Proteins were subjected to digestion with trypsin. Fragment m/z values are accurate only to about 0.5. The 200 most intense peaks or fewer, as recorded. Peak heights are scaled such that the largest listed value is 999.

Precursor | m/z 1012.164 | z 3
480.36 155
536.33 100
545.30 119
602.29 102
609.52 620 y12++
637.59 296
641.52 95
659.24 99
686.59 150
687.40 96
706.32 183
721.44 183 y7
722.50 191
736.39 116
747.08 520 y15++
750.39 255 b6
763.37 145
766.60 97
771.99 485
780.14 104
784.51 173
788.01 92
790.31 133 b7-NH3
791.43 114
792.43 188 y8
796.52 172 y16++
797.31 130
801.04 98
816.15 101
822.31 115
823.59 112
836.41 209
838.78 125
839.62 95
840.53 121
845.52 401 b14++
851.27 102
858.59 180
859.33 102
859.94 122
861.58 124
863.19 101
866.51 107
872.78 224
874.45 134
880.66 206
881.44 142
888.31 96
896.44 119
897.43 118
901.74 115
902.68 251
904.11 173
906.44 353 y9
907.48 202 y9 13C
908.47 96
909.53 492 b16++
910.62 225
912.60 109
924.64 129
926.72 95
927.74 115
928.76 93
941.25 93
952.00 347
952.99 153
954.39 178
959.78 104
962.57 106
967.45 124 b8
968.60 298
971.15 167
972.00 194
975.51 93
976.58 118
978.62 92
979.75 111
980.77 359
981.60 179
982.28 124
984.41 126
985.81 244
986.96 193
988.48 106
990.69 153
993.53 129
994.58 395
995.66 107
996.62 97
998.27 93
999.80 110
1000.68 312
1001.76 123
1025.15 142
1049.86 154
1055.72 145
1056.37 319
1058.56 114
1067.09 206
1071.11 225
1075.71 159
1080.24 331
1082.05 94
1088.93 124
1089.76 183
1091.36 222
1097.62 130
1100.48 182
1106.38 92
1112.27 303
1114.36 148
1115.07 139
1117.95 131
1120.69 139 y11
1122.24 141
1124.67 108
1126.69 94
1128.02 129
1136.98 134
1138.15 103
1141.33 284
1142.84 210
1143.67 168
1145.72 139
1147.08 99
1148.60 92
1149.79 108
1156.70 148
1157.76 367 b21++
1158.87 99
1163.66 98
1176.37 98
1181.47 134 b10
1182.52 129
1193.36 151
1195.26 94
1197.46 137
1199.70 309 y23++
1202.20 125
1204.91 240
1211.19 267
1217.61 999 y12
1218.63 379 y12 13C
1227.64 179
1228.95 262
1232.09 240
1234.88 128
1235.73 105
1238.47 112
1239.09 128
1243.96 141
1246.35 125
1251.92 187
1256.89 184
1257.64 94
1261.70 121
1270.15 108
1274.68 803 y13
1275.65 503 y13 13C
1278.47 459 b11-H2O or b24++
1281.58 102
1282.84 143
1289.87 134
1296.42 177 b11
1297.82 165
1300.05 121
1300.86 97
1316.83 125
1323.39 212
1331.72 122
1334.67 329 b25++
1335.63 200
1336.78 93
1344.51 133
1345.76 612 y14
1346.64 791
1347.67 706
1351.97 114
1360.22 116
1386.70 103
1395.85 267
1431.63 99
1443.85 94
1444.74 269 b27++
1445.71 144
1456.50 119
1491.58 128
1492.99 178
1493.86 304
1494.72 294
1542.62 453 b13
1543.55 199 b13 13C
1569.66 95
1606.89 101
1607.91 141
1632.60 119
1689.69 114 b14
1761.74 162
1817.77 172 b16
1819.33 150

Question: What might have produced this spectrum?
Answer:
- MDYLNLGC[Carbamidomethyl]DVDFVFAGPTINAAAVLGYK	0.99

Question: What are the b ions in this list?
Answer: b6, b8, b10, b11, b13, b14, b16, b21, b25 and b27.

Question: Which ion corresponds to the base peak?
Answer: m/z 1217.61: y12, the last 12 residues (PTINAAAVLGYK), charge 1+.

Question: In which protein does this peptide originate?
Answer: Voltage-dependent anion-selective channel protein 2 (CGI_10008722, K1QXY2), residues 154 to 181 (not unique: other genes encoding it, 1).